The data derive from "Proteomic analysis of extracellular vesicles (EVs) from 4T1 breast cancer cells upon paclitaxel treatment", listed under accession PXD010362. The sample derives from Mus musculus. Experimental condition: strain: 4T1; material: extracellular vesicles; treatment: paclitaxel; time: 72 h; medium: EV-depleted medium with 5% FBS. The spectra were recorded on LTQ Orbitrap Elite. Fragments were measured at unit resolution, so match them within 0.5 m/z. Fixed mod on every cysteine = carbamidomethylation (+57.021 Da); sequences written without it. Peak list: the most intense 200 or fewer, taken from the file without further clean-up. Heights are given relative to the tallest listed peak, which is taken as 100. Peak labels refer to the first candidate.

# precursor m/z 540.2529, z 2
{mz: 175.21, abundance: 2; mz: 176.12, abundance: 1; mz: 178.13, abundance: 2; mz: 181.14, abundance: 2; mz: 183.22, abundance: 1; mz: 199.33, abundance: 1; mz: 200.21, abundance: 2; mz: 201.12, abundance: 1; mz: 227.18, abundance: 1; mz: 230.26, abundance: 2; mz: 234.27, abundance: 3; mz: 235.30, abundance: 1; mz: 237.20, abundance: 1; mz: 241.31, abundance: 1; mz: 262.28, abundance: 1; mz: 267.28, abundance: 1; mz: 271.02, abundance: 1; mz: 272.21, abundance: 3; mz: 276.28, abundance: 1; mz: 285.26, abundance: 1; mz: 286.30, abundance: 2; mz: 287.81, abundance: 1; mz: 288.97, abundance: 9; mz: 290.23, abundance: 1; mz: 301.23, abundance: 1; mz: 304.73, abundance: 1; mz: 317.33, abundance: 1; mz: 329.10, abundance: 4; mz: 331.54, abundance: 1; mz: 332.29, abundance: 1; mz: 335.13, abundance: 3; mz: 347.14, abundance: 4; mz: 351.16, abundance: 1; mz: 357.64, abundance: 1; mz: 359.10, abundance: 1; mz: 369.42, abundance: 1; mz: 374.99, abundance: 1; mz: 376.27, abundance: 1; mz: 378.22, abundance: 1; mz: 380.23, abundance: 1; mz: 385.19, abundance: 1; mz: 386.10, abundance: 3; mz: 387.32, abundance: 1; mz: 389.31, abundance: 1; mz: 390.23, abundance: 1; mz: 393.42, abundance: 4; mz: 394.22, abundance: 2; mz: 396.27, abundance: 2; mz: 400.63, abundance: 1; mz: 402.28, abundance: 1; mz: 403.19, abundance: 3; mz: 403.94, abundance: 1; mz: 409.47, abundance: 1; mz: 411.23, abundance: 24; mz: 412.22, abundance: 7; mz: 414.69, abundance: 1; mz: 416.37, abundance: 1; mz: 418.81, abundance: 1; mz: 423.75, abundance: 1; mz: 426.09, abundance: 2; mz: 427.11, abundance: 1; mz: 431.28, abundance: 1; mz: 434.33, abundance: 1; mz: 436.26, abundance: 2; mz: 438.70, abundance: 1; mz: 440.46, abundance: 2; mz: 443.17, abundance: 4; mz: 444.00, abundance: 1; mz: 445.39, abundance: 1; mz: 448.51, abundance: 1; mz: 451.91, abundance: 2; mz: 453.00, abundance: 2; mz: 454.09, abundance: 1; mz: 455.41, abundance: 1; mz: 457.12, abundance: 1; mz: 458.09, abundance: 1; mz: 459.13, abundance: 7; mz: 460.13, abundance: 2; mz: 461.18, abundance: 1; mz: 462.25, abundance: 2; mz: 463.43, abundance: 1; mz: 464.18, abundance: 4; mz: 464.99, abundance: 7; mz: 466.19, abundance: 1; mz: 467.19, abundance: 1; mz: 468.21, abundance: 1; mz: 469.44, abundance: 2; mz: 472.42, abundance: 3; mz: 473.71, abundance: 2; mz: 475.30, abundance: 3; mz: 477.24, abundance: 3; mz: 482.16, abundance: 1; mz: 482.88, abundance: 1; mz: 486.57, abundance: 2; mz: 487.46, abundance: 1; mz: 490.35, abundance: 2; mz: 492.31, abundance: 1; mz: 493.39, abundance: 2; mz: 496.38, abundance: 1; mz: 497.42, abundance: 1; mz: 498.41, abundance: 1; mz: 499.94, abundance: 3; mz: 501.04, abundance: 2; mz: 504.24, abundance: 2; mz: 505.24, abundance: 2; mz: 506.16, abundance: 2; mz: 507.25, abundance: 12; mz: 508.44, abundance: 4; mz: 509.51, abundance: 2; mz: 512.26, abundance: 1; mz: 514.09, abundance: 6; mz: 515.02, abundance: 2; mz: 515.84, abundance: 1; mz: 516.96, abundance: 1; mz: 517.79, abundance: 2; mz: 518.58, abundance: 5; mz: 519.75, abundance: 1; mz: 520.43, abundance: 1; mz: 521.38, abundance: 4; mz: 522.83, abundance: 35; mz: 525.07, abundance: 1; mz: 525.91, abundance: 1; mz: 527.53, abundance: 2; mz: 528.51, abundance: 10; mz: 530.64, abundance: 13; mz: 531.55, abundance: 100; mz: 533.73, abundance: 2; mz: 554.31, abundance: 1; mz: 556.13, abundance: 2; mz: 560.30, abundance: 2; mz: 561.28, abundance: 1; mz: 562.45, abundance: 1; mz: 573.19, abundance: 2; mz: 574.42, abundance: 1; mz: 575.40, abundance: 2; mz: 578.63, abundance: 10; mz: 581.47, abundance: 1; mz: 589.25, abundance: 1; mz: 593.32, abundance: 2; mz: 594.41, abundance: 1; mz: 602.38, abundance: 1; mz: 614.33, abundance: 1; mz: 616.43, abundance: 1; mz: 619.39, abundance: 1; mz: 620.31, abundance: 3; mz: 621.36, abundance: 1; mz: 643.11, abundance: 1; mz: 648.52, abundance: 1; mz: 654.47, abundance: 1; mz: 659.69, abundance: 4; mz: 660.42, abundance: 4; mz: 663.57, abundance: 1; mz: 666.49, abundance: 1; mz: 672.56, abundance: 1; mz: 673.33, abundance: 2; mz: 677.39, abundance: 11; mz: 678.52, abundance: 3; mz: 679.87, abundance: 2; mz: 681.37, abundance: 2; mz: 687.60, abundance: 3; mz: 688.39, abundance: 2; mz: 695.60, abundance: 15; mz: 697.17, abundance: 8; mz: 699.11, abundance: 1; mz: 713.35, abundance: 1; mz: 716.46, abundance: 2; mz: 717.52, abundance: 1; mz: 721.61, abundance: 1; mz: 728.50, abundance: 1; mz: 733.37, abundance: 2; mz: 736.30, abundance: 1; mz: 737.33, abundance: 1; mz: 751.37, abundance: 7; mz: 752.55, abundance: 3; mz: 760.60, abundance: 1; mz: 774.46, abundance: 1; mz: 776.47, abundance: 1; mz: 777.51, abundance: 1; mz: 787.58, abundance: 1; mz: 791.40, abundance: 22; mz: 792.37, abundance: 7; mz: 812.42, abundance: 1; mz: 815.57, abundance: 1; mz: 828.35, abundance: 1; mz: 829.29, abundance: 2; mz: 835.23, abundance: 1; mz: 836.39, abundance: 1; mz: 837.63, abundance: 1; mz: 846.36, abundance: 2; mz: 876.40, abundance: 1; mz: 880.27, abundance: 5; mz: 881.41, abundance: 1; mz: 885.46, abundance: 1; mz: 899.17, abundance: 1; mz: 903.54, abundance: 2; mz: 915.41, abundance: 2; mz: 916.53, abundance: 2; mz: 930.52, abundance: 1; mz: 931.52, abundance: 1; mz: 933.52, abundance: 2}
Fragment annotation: 234.27 [y2], 347.14 [y3], 507.25 [y4], 620.31 [y5], 677.39 [y6], 791.40 [y7], 288.97 [b2], 403.19 [b3], 846.36 [b7], 660.42 [y6-NH3], 272.21 [b2-NH3], 386.10 [b3-NH3], 443.17 [b4-NH3], 915.41 [b8-H2O], 531.55 [precursor-H2O++], 444.00 [b4-NH3 iso1], 508.44 [y4 iso1], 621.36 [y5 iso1], 678.52 [y6 iso1], 792.37 [y7 iso1], 916.53 [b8-H2O iso1]
Leading candidate: CQNGLCLSK - secure, 99%
Modified residues: only the fixed ones
Elemental formula: C42H74N14O15S2
Monoisotopic mass: 1078.4900 Da
Matched intensity: 34%
Cleavages seen: 6 of 8
Taxon: Mus musculus
Order not shown by the fragments: C1-Q2, S8-K9